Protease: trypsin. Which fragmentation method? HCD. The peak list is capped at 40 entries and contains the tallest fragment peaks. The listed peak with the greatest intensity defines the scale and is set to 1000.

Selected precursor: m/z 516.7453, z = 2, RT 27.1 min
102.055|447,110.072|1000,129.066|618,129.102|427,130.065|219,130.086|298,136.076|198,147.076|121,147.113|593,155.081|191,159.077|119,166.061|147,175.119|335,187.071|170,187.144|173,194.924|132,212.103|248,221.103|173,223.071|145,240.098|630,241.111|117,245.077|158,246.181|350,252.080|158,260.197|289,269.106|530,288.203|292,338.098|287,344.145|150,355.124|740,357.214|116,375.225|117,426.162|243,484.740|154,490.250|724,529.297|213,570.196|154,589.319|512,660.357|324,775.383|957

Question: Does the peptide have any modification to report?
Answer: Yes, the peptide is modified: deamidation on Q7.

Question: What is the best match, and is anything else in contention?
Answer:
- EQDAVDQ[Deamidated]VK, probability 0.99

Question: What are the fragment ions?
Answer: 102.055 -> a1; 129.102 -> y1-18; 130.086 -> y1-17; 147.113 -> y1; 159.077 -> internal DA-28; 187.071 -> internal DA; 240.098 -> b2-18; 245.077 -> internal DQ[Deamidated]; 246.181 -> y2; 344.145 -> internal VDQ[Deamidated]; 355.124 -> b3-18; 357.214 -> y3-18; 375.225 -> y3; 426.162 -> b4-18; 490.250 -> y4; 589.319 -> y5; 660.357 -> y6; 775.383 -> y7

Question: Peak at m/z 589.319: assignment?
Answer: m/z: 589.319 | Ion: y5 | Description: the last 5 residues (VDQVK), charge 1+